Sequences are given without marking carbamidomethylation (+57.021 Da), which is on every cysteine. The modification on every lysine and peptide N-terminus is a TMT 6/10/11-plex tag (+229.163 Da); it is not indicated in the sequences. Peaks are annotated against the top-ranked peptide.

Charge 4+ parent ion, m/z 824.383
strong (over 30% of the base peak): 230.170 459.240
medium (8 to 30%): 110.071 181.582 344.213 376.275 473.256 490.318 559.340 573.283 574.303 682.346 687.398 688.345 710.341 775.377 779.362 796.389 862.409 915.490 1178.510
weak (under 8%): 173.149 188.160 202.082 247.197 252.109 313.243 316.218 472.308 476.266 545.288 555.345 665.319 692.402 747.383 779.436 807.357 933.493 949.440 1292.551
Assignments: 376.275 -> y1 | 490.318 -> y2 | 344.213 -> b1 | 473.256 -> b2 | 574.303 -> b3 | 688.345 -> b4 | 775.377 -> b5 | 862.409 -> b6 | 949.440 -> b7 | 1178.510 -> b9 | 1292.551 -> b10 | 472.308 -> y2-H2O | 559.340 -> y3-H3PO4 | 687.398 -> y4-H3PO4 | 915.490 -> y6-H3PO4 | 316.218 -> a1 | 747.383 -> a5 | 110.071 -> immonium H | 230.170 -> cleaved tag
Sequence: NETNSSSNDNISHNKT(+79.97)PMQS(+79.97)NK, probability 0.65; or NETNSSSNDNIS(+79.97)HNKTPMQS(+79.97)NK, probability 0.30
Protein: Protein HIRA (PF3D7_0501800, Q8I482) | Protein positions: 158-179

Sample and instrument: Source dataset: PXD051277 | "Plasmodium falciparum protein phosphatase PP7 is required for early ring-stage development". Sample: Plasmodium falciparum 3D7. Conditions of this sample: strain: 3D7 DiCre PP7-HA:loxP; material: schizonts (saponin-lysed parasite pellet); medium: RPMI 1640 with Albumax II in human erythrocytes; extract: SMOAC phosphopeptide enrichment, basic reversed-phase fractionation; tmt channels: vehicle (DMSO) vs rapamycin-induced PP7 disruption, 5 each; fraction: fraction 4. enzyme=trypsin. Spectra were acquired by HCD fragmentation; the instrument was Orbitrap Eclipse.